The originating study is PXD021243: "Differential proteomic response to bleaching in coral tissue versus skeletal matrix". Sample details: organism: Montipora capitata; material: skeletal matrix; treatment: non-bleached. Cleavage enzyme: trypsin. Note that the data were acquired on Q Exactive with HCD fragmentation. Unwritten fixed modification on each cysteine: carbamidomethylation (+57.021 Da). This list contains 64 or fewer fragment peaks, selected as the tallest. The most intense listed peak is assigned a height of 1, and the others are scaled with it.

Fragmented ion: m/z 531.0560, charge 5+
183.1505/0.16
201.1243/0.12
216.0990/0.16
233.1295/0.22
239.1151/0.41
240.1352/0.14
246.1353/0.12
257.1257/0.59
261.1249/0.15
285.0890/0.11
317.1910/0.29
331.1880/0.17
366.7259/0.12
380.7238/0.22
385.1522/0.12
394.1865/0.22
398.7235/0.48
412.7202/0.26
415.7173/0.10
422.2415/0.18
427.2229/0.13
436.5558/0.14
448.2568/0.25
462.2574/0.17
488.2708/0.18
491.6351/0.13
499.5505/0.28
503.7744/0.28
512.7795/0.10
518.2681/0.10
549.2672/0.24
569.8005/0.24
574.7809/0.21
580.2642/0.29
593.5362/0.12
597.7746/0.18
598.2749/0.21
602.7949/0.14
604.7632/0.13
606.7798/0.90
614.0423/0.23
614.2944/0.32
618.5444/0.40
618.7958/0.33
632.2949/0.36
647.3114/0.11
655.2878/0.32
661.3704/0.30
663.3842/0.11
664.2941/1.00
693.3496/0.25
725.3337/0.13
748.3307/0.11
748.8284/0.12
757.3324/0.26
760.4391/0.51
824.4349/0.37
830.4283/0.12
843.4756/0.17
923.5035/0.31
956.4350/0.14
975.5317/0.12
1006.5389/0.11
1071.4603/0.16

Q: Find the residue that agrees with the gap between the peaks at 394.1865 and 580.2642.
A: Gap: 186.0777 | Match: tryptophan (W) | Residue mass: 186.0793

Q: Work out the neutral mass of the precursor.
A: 2650.244 Da; that is (m/z − 1.00728) times 5.

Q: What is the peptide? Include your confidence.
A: {"YPIEHGIITNWDDM(+15.99)EKIWHHT": "99%"}

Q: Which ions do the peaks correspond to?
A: 216.0990: int TN | 233.1295: a2 | 239.1151: y2-H2O | 257.1257: y2 | 261.1249: b2 | 394.1865: y3 | 462.2574: b8++ | 503.7744: b9-H2O++ | 512.7795: b9++ | 518.2681: int M(+15.99)EKI | 549.2672: y8++ | 569.8005: b10++ | 574.7809: y9-CH4SO++ | 580.2642: y4 | 597.7746: y9-H2O++ | 598.2749: y9-H2O++ isotope | 606.7798: y9++ | 632.2949: y10-CH4SO++ | 655.2878: y10-H2O++ | 664.2941: y10++ | 693.3496: y5 | 725.3337: y11-CH4SO++ | 748.3307: y11-H2O++ | 748.8284: y11-H2O++ isotope | 757.3324: y11++ | 923.5035: b8 | 1006.5389: b9-H2O